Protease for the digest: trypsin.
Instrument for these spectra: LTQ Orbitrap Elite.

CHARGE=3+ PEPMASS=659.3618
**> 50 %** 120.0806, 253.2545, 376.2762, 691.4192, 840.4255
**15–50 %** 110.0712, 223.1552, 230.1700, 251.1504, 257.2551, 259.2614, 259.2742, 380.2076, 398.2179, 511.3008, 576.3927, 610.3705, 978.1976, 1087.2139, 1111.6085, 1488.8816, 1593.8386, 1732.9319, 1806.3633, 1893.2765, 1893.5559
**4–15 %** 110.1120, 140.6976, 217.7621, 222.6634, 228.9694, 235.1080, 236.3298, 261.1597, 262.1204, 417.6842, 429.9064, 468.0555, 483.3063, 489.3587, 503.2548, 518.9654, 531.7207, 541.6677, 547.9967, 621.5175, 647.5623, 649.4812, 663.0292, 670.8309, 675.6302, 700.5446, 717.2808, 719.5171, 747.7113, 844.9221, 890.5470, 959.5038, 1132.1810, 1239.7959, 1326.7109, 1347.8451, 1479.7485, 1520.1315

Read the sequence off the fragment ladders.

The precursor sits at m/z 659.3618 with charge 3+, so the neutral mass is 1975.064 Da.

We read the y series from the C-terminus, starting from water plus a proton (19.018):
y1 376.2762: +357.2584 = K(+229.16)
y2 489.3587: +113.0825 = L/I
y3 576.3927: +87.0340 = S
y4 691.4192: +115.0265 = D
The gap from the last y ion to the whole peptide (MH+) is 1284.65, which corresponds to a gap of unknown composition

b series from the N-terminal end, starting value H+ (1.007):
b2 251.1504: +250.1431 = maybe H + L/I; order not shown
b3 398.2179: +147.0675 = F
b4 511.3008: +113.0829 = L/I
b5 610.3705: +99.0697 = V
b7 840.4255: +230.0550 = a mass that would fit D + D

Across the two ladders, b 840.4255 to the complement of y 691.4192: 445.23 = a gap of unknown composition

What the steps support is <250.1431>FLV<230.0550><445.23>DSLK[+229.1629]; they leave the rest open. L stands for leucine or isoleucine, which have the same mass.

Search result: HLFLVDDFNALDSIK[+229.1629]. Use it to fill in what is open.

Gap 250.1431 -> HL (250.143)
Gap 230.0550 -> DD (230.054)
Gap 445.23 -> FNAL (445.233)
Peptide mass: 1975.062 Da (calculated).

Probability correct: 99%
Ion assignments: immonium H at 110.07, immonium F at 120.08, a2 at 223.16, intact tag at 230.17, b2 at 251.15, internal LF at 261.16, internal FN at 262.12, y1 at 376.28, b3-H2O at 380.21, b3 at 398.22, a4 at 483.31, y2 at 489.36, b4 at 511.30, y3 at 576.39, b5 at 610.37, y4 at 691.42, b7 at 840.43